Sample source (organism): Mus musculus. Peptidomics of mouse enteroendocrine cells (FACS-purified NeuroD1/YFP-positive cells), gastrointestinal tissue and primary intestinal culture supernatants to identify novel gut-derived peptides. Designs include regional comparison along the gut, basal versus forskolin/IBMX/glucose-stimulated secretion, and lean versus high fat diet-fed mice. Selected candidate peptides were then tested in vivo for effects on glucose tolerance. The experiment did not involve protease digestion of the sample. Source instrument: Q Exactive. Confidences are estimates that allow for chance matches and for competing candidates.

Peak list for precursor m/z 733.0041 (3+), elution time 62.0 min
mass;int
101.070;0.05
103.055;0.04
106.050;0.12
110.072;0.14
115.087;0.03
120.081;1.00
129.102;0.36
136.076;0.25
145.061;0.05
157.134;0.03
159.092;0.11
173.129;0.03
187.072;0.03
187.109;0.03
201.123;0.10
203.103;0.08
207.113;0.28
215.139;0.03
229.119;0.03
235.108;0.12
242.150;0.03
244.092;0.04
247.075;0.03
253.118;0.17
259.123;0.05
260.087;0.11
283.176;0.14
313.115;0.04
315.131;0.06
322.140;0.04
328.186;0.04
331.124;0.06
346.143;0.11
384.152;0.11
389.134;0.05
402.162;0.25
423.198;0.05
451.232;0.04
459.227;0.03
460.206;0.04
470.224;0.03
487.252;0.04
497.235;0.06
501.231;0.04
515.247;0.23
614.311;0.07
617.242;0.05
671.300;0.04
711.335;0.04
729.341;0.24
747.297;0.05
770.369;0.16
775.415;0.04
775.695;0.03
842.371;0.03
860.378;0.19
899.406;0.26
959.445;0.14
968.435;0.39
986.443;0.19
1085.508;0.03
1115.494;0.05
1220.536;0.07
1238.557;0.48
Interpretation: SGDAAIVDMVPGKPMC[+57.0215]VESFS (99%)
Chemical formula: C93H149N23O32S3
Monoisotopic mass: 2195.9901 Da
Error: +0.2 ppm
Intensity explained: 60%
Bond coverage: 11 of 20
Source protein: Elongation factor 1-alpha 1 (Eef1a1, P10126)
Protein's organism: Mus musculus
Order taken from the database: S1-G2, P11-S19
Explained peaks:
120.081 → immonium F
1238.557 → y11+
402.162 → b5+
729.341 → b8+
515.247 → b6+
860.378 → b9+
253.118 → y2+
959.445 → b10+
283.176 → PGK internal
106.050 → y1+
235.108 → y2-H2O+
346.143 → VDM internal
260.087 → b3+
384.152 → b5-H2O+
201.123 → VE-CO internal
614.311 → b7+
1220.536 → y11-H2O+
315.131 → GDAA internal
331.124 → b4+
497.235 → b6-H2O+
617.242 → PMC[+57.0215]VE internal
145.061 → b2+
389.134 → PMC[+57.0215] internal
313.115 → b4-H2O+
328.186 → IVD internal
671.300 → PGKPMC[+57.0215] internal
711.335 → b8-H2O+
322.140 → y3-H2O+
244.092 → GDA internal
487.252 → a6+
229.119 → VE internal
459.227 → IVDM internal
187.072 → DA internal
247.075 → DM internal
842.371 → b9-H2O+